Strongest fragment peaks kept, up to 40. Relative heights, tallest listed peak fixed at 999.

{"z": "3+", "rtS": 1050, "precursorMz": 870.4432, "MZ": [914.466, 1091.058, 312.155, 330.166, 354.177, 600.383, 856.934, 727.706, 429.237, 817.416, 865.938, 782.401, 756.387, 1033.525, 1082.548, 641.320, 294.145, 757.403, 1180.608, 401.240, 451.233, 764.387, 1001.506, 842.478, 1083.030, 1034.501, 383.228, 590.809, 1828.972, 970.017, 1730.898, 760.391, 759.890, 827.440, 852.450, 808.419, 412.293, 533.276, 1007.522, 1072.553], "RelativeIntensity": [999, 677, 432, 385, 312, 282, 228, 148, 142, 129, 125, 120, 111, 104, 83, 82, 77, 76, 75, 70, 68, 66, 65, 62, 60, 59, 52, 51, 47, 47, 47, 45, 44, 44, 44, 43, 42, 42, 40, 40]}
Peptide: ETVVPAGQPPPPGTTPANAAPDKDGKP
Match confidence: 0.90
Mods: none
Formula: C114H181N31O39
Intensity explained: 80%
Bonds covered: 9 of 26
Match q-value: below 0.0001
Source protein: OmpA domain protein (MXAN_2090, Q1DAK4)
Species: Myxococcus xanthus
Neutral mass: 2608.308 Da
Fragment ions:
y7: 756.387
y8: 827.440
y12: 1180.608
y12²⁺: 590.809
y13²⁺: 641.320
y17²⁺: 817.416
y18: 1730.898
y18²⁺: 865.938
y19²⁺: 914.466
y23²⁺: 1091.058
b3: 330.166
b4: 429.237
b8: 782.401
y11-H2O²⁺: 533.276
y16-H2O²⁺: 759.890
y17-H2O²⁺: 808.419
y18-H2O²⁺: 856.934
y22-H2O²⁺: 1033.525
y23-NH3²⁺: 1082.548
b3-H2O: 312.155
b8-H2O: 764.387
a4: 401.240
int PAGQ: 354.177
int PAGQP: 451.233
y16-H2O²⁺+i: 760.391

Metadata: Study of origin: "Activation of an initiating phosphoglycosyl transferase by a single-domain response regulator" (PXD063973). The specimen is from Myxococcus xanthus DK 1622. The sample: strain: DK1622 background; material: cells. Proteolytic enzyme: trypsin. Data were collected with HCD fragmentation on Orbitrap Exploris 480.